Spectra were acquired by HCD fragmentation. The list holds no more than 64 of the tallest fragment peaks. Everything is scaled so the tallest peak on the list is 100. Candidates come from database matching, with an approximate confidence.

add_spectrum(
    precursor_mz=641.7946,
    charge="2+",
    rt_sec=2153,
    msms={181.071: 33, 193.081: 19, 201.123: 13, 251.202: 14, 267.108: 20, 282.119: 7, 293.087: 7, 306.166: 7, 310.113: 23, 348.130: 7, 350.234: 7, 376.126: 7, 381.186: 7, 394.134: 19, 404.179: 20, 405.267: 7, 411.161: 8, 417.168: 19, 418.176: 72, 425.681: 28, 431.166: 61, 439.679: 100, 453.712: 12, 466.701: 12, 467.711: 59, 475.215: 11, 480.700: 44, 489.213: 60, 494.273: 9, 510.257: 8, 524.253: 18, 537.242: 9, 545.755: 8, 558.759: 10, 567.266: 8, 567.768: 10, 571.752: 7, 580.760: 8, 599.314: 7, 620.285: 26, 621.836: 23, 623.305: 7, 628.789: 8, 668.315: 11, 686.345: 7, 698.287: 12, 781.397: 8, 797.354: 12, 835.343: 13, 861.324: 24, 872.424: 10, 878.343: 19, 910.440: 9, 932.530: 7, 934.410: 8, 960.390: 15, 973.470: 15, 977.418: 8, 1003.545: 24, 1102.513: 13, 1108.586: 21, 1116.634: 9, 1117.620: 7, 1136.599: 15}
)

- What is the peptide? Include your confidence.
  (+43.01)-HETWSGHVISS
Estimated confidence: near certain, 99%

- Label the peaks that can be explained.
  193.08 y2, 306.17 y3, 599.31 y6, 686.35 y7, 872.42 y8, 973.47 y9, 1102.51 y10, 181.07 b1, 310.11 b2, 411.16 b3, 878.34 b7, 439.68 b7++, 977.42 b8, 489.21 b8++, 545.76 b9++, 282.12 a2, 381.19 SGHV internal

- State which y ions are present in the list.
  y2, y3, y6, y7, y8, y9 and y10.